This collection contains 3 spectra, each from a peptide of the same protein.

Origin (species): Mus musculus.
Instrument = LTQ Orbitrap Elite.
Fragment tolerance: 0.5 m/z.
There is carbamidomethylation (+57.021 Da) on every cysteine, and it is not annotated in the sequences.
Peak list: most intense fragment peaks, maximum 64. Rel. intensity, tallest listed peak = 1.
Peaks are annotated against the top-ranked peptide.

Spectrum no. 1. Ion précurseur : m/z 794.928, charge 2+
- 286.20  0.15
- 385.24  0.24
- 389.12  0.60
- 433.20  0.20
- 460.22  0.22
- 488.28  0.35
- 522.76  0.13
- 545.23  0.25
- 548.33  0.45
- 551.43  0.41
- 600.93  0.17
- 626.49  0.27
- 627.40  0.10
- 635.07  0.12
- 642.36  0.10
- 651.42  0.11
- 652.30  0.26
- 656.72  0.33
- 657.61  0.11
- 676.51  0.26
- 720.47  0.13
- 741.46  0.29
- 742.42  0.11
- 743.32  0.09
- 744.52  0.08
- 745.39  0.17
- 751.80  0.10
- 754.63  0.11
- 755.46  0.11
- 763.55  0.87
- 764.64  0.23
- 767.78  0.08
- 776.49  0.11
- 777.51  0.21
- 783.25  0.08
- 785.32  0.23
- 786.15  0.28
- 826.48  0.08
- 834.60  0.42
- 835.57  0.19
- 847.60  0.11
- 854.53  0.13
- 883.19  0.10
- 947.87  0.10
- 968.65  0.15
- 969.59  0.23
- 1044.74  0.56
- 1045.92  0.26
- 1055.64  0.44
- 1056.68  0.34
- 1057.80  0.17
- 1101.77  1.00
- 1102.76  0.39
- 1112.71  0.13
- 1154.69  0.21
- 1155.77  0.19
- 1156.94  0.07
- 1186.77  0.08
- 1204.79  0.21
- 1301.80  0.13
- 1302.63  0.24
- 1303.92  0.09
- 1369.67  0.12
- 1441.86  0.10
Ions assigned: 385.24: y_3 +PLR, 548.33: y_4 +Y, 676.51: y_5 +K, 763.55: y_6 +S, 834.60: y_7 +A, 1044.74: y_9 +PL, 1101.77: y_10 +G, 551.43: y_10^2, 600.93: y_11^2 +V, 389.12: b_3 +[-17.0265]-QYN, 488.28: b_4 +V, 545.23: b_5 +G, 642.36: b_6 +P, 755.46: b_7 +L, 826.48: b_8 +A, 1204.79: b_11 +SKY, 1301.80: b_12 +P, 651.42: b_12^2, 1186.77: b_11-18, 460.22: a_4, 786.15: prec-18^2, 764.64: y_6 M+1, 835.57: y_7 M+1, 1045.92: y_9 M+1, 1102.76: y_10 M+1
Sequence: [-17.0265]-QYNVGPLASKYPLR, near certain

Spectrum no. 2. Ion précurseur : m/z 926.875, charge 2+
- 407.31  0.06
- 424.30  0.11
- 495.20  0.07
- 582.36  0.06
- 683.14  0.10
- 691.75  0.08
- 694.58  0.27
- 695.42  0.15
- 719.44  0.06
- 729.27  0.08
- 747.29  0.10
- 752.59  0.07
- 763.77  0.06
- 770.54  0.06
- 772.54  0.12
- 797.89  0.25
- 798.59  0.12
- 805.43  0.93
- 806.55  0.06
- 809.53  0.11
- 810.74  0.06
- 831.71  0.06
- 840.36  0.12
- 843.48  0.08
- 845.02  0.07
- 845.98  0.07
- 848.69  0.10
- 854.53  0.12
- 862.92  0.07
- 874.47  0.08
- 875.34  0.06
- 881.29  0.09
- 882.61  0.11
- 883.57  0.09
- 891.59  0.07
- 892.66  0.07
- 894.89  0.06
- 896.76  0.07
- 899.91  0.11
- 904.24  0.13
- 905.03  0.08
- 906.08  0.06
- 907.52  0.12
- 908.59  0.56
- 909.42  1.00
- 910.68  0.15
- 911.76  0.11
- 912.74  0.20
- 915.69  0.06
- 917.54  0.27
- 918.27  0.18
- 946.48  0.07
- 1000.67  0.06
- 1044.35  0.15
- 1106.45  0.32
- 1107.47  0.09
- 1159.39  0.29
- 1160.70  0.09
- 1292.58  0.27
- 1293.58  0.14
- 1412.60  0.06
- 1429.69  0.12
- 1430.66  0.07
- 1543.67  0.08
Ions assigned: 424.30: y_3 +NYK, 694.58: y_6 +NGV, 809.53: y_7 +D, 946.48: y_8 +H, 1106.45: y_9 +C, 1292.58: y_10 +W, 797.89: y_13^2 +SSK, 747.29: b_6, 907.52: b_7 +C, 1044.35: b_8 +H, 1159.39: b_9 +D, 1429.69: b_12 +NGV, 1543.67: b_13 +N, 772.54: b_13^2, 407.31: y_3-17, 729.27: b_6-18, 1412.60: b_12-17, 719.44: a_6, 918.27: prec-18^2, 695.42: y_6 M+1, 1107.47: y_9 M+1, 1293.58: y_10 M+1, 1430.66: b_12 M+1
Sequence: [-17.0265]-CDSSKWCHDNGVNYK, near certain

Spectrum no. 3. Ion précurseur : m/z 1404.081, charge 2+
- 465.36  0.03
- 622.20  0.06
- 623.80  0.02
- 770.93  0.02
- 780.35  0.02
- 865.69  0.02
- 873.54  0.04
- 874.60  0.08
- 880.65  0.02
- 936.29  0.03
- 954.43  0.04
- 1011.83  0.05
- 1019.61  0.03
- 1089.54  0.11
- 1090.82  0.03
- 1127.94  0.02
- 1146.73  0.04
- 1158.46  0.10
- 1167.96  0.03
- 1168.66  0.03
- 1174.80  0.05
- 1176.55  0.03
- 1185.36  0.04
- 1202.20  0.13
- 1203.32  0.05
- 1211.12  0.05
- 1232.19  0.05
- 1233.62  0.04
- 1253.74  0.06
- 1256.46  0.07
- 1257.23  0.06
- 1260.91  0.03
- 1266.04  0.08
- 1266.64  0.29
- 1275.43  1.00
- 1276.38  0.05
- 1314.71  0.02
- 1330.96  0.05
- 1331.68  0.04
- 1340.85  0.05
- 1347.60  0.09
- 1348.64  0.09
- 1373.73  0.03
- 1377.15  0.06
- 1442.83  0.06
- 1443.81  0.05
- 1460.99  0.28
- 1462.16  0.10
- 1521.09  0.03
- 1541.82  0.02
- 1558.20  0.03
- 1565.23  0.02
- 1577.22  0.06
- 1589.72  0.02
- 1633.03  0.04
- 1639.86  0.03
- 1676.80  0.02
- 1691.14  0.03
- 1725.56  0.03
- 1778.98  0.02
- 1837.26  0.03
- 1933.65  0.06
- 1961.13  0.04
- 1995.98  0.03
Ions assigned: 874.60: y_7, 1174.80: y_9 +YH, 1460.99: y_12 +GKT, 1158.46: y_19^2, 622.20: b_5, 954.43: b_8 +ATC, 1347.60: b_11 +YDD, 1933.65: b_16, 1442.83: y_12-18, 1995.98: y_16-18, 936.29: b_8-18, 465.36: a_4, 1089.54: a_9, 1275.43: y_21^2 or y_10, 1348.64: b_11 M+1, 1462.16: y_12 M+1
Sequence: [-17.0265]-CDPHEATCYDDGKTYHVGEQWQK, near certain

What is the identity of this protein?
Fibronectin (Fn1, P11276).